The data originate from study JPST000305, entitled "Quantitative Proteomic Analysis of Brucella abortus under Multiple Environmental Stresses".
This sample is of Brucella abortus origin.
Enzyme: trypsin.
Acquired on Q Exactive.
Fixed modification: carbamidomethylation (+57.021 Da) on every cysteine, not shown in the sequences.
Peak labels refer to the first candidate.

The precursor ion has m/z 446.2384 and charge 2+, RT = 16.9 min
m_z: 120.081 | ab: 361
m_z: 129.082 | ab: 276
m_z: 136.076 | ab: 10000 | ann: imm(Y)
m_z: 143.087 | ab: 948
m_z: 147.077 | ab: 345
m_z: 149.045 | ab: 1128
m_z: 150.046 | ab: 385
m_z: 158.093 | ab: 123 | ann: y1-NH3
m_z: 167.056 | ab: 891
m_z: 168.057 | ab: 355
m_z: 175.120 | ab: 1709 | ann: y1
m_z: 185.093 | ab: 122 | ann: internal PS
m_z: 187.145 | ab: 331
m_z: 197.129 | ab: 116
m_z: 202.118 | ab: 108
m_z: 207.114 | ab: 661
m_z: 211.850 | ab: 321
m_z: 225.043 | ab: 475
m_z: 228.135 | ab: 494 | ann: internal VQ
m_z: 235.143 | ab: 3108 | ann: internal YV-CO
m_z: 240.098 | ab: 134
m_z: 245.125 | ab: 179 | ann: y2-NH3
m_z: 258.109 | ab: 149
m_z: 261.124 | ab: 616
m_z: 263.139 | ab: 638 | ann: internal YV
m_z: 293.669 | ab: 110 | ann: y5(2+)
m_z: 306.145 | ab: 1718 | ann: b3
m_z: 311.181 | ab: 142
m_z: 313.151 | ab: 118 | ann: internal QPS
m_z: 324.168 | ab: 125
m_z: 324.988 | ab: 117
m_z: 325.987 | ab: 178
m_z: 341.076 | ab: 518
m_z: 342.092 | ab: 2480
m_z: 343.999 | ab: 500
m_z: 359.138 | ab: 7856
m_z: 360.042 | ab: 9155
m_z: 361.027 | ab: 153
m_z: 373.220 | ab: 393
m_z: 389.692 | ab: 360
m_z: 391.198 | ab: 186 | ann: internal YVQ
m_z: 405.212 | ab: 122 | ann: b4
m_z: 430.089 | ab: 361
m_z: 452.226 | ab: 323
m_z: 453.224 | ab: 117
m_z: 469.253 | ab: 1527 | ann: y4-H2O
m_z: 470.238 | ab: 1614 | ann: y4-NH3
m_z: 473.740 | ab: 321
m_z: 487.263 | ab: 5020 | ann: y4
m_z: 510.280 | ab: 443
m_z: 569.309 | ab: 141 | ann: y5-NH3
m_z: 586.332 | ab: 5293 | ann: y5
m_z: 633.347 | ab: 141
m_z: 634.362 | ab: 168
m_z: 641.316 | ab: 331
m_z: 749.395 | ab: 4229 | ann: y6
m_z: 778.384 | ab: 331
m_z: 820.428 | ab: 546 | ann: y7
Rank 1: AAYVQPSR 0.99
Chemical formula: C39H62N12O12 | Calculated mass: 890.4610 Da | Share of listed intensity explained: 54% | Cleavages seen: 5 of 7 | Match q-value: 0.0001 | Observed mass: 890.462 Da